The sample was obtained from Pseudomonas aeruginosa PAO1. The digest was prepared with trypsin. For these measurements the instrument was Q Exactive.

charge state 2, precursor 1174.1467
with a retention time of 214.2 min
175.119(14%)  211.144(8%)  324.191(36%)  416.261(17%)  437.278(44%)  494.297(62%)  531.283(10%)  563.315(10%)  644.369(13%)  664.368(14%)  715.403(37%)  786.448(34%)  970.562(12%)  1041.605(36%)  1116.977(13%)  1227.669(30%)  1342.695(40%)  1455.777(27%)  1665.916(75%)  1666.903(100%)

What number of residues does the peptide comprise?
The peptide has 24 residues.

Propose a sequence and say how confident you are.
(pyro)-QVILGSTPLLDADAALAALDAAVR (near certain)

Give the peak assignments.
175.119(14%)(y1)  211.144(8%)(int(PL))  324.191(36%)(b3)  416.261(17%)(y4)  437.278(44%)(b4)  494.297(62%)(b5)  531.283(10%)(y5)  563.315(10%)(b6-H2O)  644.369(13%)(y6)  664.368(14%)(b7-H2O)  715.403(37%)(y7)  786.448(34%)(y8)  970.562(12%)(y10)  1041.605(36%)(y11)  1116.977(13%)(?)  1227.669(30%)(y13)  1342.695(40%)(y14)  1455.777(27%)(y15)  1665.916(75%)(y17)  1666.903(100%)(?)

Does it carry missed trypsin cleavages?
Missed sites: 0.

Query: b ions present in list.
b3, b4 and b5.

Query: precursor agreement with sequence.
Theoretical m/z 1174.1470; mass error -0.3 ppm.